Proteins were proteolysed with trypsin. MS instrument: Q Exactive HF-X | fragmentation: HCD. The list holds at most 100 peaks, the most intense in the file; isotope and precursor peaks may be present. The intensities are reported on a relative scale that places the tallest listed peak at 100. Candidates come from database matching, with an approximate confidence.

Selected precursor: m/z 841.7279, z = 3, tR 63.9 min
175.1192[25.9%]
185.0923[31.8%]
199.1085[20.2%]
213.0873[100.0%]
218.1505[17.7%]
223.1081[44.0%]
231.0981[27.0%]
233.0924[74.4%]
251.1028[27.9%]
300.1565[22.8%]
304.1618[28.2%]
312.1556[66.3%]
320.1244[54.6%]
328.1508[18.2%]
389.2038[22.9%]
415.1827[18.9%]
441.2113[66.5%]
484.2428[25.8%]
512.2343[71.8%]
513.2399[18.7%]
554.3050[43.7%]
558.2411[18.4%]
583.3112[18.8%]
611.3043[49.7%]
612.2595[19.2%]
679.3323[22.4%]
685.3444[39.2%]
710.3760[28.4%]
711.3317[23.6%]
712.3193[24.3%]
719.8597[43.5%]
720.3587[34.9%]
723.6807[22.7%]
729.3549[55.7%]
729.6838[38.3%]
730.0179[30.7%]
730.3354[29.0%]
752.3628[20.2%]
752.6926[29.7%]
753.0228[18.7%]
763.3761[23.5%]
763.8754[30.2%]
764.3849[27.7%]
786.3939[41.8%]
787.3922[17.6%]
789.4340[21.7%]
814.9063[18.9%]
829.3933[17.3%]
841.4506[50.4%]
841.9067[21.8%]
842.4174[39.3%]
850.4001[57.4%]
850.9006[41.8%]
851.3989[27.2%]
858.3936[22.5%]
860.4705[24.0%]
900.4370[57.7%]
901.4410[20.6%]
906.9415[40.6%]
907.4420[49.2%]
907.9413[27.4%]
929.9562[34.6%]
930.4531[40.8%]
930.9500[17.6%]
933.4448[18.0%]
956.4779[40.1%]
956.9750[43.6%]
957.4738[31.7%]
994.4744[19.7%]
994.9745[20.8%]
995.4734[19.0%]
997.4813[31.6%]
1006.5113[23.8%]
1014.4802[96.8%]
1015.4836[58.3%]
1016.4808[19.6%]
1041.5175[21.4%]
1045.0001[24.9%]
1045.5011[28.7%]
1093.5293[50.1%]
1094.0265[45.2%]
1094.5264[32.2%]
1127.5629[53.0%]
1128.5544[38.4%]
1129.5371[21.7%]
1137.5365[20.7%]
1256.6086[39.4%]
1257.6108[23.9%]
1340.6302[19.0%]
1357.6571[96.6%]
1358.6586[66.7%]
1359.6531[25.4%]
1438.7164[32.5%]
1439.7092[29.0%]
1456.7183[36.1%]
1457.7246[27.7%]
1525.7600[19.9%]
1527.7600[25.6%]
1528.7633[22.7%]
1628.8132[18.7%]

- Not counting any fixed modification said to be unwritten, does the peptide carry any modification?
  No modification to report.

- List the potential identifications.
  YSSPTETETAVTELNNTMLHER
Reliability: firm, 99%

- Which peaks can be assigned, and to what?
  175.1192 = y1; 185.0923 = int. SP; 199.1085 = int. PT; 213.0873 = int. TE-H2O; 223.1081 = a2; 231.0981 = int. TE; 233.0924 = b2-H2O; 251.1028 = b2; 304.1618 = y2; 320.1244 = b3-H2O; 328.1508 = int. PTE; 415.1827 = int. SPTE; 554.3050 = y4; 558.2411 = int. PTETE; 679.3323 = y11(2+); 685.3444 = y5; 719.8597 = y12-H2O(2+); 720.3587 = y12-H2O(2+) isotope; 729.3549 = y19(3+); 729.6838 = y19(3+) isotope; 730.0179 = y19(3+) 2nd isotope; 786.3939 = y6; 787.3922 = y6 isotope; 814.9063 = y14(2+); 900.4370 = y7; 901.4410 = y7 isotope; 929.9562 = y16(2+); 930.4531 = y16(2+) isotope; 930.9500 = y16(2+) 2nd isotope; 994.4744 = y17(2+); 994.9745 = y17(2+) isotope; 995.4734 = y17(2+) 2nd isotope; 1014.4802 = y8; 1015.4836 = y8 isotope; 1016.4808 = y8 2nd isotope; 1045.0001 = y18(2+); 1045.5011 = y18(2+) isotope; 1093.5293 = y19(2+); 1094.0265 = y19(2+) isotope; 1094.5264 = y19(2+) 2nd isotope; 1127.5629 = y9; 1256.6086 = y10; 1257.6108 = y10 isotope; 1340.6302 = y11-NH3; 1357.6571 = y11; 1358.6586 = y11 isotope; 1359.6531 = y11 2nd isotope; 1438.7164 = y12-H2O; 1439.7092 = y12-H2O isotope; 1456.7183 = y12; 1457.7246 = y12 isotope; 1527.7600 = y13; 1528.7633 = y13 isotope; 1628.8132 = y14